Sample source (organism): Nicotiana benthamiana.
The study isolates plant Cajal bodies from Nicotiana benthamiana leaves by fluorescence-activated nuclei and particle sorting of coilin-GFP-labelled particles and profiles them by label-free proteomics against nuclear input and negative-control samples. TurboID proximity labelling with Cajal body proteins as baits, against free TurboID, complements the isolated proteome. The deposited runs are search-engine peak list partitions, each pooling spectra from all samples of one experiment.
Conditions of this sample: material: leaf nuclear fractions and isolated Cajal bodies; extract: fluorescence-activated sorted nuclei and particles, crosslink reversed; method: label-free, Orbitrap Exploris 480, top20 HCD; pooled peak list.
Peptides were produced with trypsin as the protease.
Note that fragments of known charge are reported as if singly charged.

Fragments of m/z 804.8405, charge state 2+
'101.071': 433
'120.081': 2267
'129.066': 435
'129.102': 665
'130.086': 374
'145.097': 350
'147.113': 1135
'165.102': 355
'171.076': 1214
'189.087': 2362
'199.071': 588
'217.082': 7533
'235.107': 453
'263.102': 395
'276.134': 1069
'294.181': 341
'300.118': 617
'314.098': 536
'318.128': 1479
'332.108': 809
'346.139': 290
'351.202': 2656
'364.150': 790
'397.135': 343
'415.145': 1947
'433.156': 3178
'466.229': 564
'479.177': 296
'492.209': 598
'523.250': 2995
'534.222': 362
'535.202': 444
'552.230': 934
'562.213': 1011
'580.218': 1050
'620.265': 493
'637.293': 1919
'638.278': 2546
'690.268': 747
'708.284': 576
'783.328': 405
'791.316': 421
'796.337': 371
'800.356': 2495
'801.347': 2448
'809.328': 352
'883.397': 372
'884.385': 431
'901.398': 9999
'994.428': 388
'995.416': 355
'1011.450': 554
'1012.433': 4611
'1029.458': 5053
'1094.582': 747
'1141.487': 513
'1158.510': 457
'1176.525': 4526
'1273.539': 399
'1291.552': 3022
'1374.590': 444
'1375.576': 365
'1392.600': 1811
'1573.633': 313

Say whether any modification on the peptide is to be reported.
No, nothing to report.

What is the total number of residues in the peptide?
Residue count: 14.

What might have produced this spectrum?
TDTDFQTYNGDGFK
Probability correct: 99%

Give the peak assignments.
{"y_8": 901.398, "b_2": 217.082, "y_9": 1029.458, "y_9-17": 1012.433, "y_10": 1176.525, "b_4": 433.156, "y_11": 1291.552, "y_5": 523.250, "y_3": 351.202, "y_7": 800.356, "a_2": 189.087, "imm F": 120.081, "b_4-18": 415.145, "y_6": 637.293, "y_12": 1392.600, "b_3": 318.128, "y_1": 147.113, "FQ internal": 276.134, "b_5": 580.218, "b_5-18": 562.213, "a_5": 552.230, "DTD internal": 332.108, "TDF internal": 364.150, "b_6-18": 690.268, "y_1-18": 129.102, "b_3-18": 300.118, "TDFQ internal": 492.209, "b_2-18": 199.071, "b_6": 708.284, "y_4": 466.229, "y_9-18": 1011.450, "DTD-18 internal": 314.098, "y_6-17": 620.265, "y_10-18": 1158.510, "DF-28 internal": 235.107, "y_12-18": 1374.590, "imm Q": 101.071, "y_8-17": 884.385, "b_7-18": 791.316, "y_7-17": 783.328, "y_11-18": 1273.539, "DF internal": 263.102, "y_1-17": 130.086, "y_8-18": 883.397, "parent-17^2+": 796.337, "y_12-17": 1375.576, "b_7": 809.328, "y_2": 294.181, "DTDF internal": 479.177, "TDF-18 internal": 346.139}

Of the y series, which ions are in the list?
y1, y2, y3, y4, y5, y6, y7, y8, y9, y10, y11 and y12.